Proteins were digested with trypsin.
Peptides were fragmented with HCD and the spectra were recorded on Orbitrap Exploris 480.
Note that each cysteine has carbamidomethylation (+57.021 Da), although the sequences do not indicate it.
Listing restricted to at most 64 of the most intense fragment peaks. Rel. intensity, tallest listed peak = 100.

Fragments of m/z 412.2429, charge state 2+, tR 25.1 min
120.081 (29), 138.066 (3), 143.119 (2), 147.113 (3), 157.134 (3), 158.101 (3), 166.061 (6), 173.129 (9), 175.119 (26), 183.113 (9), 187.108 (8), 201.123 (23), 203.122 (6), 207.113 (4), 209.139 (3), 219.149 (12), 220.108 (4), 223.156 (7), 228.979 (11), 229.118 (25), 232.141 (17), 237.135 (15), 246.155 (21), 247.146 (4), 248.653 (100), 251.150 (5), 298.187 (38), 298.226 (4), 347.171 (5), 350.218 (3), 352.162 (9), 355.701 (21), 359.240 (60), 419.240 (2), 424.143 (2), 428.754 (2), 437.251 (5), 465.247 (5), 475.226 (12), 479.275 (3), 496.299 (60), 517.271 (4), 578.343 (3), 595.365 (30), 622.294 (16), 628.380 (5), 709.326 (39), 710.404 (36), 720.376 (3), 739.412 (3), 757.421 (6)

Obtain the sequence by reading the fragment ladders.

The precursor ion (m/z 412.2429, charge 2+) has a neutral mass of 822.471 Da.

With water plus a proton (19.018) as the starting point, the y ladder from the C-terminus reads:
y1 175.119: +156.101 = R
y2 246.155: +71.036 = A
y3 359.240: +113.085 = L/I
y4 496.299: +137.059 = H
y5 595.365: +99.066 = V
The gap from the last y ion to the whole peptide (MH+) is 228.11, which corresponds to a gap that fits D + L/I, or E + V (order open)

Series: b; read from: N-terminus; start: a proton (1.007):
b2 229.118: +228.111 = a gap that fits D + L/I, or E + V, or M + P (order open)
b4 465.247: +236.129 = a gap that fits H + V (order open)
Mass difference, last b ion to MH+ minus H2O: 340.22 = an unread stretch

Result: [228.111]VHLAR, incomplete where a mass is shown. Each L may be isoleucine.

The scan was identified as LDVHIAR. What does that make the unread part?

The gap of 228.111 is LD, calculated 228.111.
The whole peptide comes to 822.471 Da, against 822.471 measured.

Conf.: 99%
Identified fragments: y1 at 175.119; a2 at 201.123; int(VH-CO) at 209.139; int(HI-CO) at 223.156; b2 at 229.118; int(VH) at 237.135; y2 at 246.155; y4++ at 248.653; int(HI) at 251.150; y5++ at 298.187; int(VHI) at 350.218; int(DVH) at 352.162; y6++ at 355.701; y3 at 359.240; a4 at 437.251; b4 at 465.247; y4-NH3 at 479.275; y4 at 496.299; y5-NH3 at 578.343; y5 at 595.365